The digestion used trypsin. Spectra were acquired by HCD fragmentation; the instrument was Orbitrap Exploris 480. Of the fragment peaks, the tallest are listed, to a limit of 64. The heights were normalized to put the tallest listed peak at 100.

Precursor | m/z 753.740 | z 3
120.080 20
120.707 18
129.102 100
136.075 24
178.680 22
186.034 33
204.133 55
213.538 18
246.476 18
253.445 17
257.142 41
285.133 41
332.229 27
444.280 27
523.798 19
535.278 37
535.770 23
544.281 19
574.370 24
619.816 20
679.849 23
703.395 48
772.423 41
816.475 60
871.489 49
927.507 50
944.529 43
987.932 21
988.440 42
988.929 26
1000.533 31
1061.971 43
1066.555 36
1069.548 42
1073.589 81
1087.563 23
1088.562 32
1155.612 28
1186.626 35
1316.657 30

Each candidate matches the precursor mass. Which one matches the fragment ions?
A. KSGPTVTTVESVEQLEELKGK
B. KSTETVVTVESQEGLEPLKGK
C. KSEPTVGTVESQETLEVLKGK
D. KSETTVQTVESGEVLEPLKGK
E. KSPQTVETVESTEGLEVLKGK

A - KSGPTVTTVESVEQLEELKGK. Series b and y, matched ions: 12 for A, 2 for B, 3 for C, 2 for D and 2 for E.

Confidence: very high, 99%
Fragment ions: y1-H2O+ at 129.10 | y2+ at 204.13 | y3+ at 332.23 | b11-H2O++ at 535.28 | b11-NH3++ at 535.77 | b11++ at 544.28 | y6+ at 703.40 | b8+ at 772.42 | y7+ at 816.48 | b9+ at 871.49 | y8-NH3+ at 927.51 | y8+ at 944.53 | b10+ at 1000.53 | b11-H2O+ at 1069.55 | y9+ at 1073.59 | b11+ at 1087.56 | y10-NH3+ at 1155.61 | b12+ at 1186.63